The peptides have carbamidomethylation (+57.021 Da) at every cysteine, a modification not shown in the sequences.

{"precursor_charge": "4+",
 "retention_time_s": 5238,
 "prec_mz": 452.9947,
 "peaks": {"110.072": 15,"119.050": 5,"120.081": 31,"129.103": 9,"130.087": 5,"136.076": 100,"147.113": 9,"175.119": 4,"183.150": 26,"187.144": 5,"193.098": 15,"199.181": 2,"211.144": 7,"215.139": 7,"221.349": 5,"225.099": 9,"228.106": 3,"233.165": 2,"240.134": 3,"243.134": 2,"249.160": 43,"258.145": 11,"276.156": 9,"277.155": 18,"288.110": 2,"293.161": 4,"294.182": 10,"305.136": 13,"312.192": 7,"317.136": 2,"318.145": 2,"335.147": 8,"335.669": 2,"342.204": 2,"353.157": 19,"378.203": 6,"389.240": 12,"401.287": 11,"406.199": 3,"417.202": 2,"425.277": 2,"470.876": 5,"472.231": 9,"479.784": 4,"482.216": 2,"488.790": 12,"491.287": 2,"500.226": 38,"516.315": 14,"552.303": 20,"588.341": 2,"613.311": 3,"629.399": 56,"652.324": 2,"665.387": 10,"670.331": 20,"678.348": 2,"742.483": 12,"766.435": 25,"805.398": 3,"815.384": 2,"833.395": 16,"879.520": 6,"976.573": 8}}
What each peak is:
110.072: imm(H)
120.081: imm(F)
129.103: y(1)-H2O
130.087: y(1)-NH3
136.076: imm(Y)
147.113: y(1)
183.150: internal PI-CO
187.144: internal IT-CO
211.144: internal PI
215.139: internal IT
225.099: b(2)
243.134: internal LE
249.160: internal LY-CO
258.145: y(2)-H2O
276.156: y(2)
277.155: internal LY
294.182: internal PIT-H2O
312.192: internal PIT
318.145: internal GYP
335.147: b(3)-H2O
335.669: b(6)²⁺
353.157: b(3)
378.203: internal TLY
389.240: y(3)
406.199: internal YLE
417.202: b(7)²⁺
425.277: internal PITL
472.231: a(4)
479.784: y(8)-H2O²⁺
482.216: b(4)-H2O
488.790: y(8)²⁺
491.287: internal ITLY
500.226: b(4)
552.303: y(4)
588.341: internal PITLY
613.311: b(5)
652.324: b(6)-H2O
665.387: y(5)
670.331: b(6)
766.435: y(6)
805.398: a(7)
815.384: b(7)-H2O
833.395: b(7)
879.520: y(7)
976.573: y(8)
Rank 1: HSQFLGYPITLYLEK
Posterior probability: 50%
Lower-ranked matches: HSQFIGYPITLYLEK 50%
Observed mass: 1807.950 Da

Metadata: Species: Homo sapiens. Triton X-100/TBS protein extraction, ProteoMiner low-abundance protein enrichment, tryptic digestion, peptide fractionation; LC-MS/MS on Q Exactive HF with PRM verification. Recorded for this sample: material: bladder tissue; method: LC-MS/MS, Q Exactive HF. Protease: trypsin. Fragmentation | HCD.